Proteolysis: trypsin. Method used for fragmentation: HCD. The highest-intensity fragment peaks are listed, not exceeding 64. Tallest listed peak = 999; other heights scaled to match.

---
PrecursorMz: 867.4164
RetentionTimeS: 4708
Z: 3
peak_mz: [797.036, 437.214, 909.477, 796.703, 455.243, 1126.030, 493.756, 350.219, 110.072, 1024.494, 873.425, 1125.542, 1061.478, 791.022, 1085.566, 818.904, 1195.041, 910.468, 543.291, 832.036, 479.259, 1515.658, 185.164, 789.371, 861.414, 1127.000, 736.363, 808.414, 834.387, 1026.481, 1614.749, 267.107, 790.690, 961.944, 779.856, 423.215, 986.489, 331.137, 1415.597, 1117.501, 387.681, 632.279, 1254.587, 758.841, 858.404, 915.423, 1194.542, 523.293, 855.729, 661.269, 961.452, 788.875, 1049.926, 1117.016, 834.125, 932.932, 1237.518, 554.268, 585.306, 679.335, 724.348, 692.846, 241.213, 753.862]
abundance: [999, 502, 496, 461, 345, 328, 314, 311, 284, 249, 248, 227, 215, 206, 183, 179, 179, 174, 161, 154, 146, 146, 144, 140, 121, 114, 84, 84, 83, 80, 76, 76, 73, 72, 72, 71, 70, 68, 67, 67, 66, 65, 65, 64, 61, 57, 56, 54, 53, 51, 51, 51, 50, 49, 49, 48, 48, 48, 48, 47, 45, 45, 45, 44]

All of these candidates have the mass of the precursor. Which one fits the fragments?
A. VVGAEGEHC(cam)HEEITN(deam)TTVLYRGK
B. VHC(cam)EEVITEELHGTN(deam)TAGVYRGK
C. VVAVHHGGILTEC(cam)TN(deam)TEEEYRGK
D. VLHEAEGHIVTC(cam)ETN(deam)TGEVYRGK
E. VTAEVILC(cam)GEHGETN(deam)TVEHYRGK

D - VLHEAEGHIVTC(cam)ETN(deam)TGEVYRGK. Matched b and y fragment ions: 1 for A, 2 for B, 1 for C, 24 for D and 1 for E.

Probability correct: 0.99
Assignments:
- 523.293: y(4)
- 808.414: y(7) +GEV
- 909.477: y(8) +T
- 455.243: y(8)^2
- 1024.494: y(9) +N(deam)
- 1125.542: y(10) +T
- 1254.587: y(11) +E
- 1515.658: y(13) +TC(cam)
- 1614.749: y(14) +V
- 932.932: y(16)^2 +HI
- 961.452: y(17)^2 +G
- 1061.478: y(19)^2 +AE
- 1126.030: y(20)^2 +E
- 1194.542: y(21)^2 +H
- 834.387: y(22)^3 +L
- 350.219: b(3) +VLH
- 479.259: b(4) +E
- 679.335: b(6) +AE
- 736.363: b(7) +G
- 873.425: b(8) +H
- 437.214: b(8)^2
- 986.489: b(9) +I
- 493.756: b(9)^2
- 1085.566: b(10) +V
- 543.291: b(10)^2
- 788.875: b(14)^2
- 554.268: y(10)-H2O^2
- 1117.016: y(20)-H2O^2
- 1117.501: y(20)-NH3^2
- 779.856: b(14)-H2O^2
- 185.164: a(2)
- 861.414: p-H2O^3
- 267.107: int(HE)
- 110.072: immonium H